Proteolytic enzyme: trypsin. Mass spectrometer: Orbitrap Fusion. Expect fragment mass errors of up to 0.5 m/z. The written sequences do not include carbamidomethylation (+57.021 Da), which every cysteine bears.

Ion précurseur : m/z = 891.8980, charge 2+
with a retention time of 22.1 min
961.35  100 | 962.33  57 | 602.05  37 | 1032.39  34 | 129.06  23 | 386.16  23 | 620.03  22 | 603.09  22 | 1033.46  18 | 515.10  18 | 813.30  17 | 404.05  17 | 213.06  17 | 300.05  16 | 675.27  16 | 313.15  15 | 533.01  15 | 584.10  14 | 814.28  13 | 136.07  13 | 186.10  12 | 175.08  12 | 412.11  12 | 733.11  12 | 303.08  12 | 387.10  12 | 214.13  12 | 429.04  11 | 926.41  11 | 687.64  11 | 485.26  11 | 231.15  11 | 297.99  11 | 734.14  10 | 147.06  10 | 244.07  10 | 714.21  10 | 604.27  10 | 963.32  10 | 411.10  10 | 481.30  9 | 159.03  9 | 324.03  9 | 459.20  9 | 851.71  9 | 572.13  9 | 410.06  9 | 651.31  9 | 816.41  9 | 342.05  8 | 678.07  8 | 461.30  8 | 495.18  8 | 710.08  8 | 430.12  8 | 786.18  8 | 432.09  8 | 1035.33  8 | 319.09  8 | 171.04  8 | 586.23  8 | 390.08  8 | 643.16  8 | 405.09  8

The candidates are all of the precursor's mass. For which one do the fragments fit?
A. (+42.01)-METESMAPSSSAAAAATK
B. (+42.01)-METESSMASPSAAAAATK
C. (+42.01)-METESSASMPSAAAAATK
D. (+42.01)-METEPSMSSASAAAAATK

Candidate A. The matched b and y ions number 12 for A, 9 for B, 9 for C and 8 for D.

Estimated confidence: 99%
Peak annotations: {"129.06": "y(1)-H2O", "147.06": "y(1)", "303.08": "b(2)", "319.09": "y(3)", "390.08": "y(4)", "404.05": "b(3)", "481.30": "y(11)^2", "515.10": "b(4)-H2O", "533.01": "b(4)", "586.23": "y(7)-NH3", "602.05": "b(5)-H2O", "620.03": "b(5)", "733.11": "b(6)-H2O", "961.35": "y(11)", "962.33": "y(11) isotope", "1032.39": "y(12)", "1033.46": "y(12) isotope"}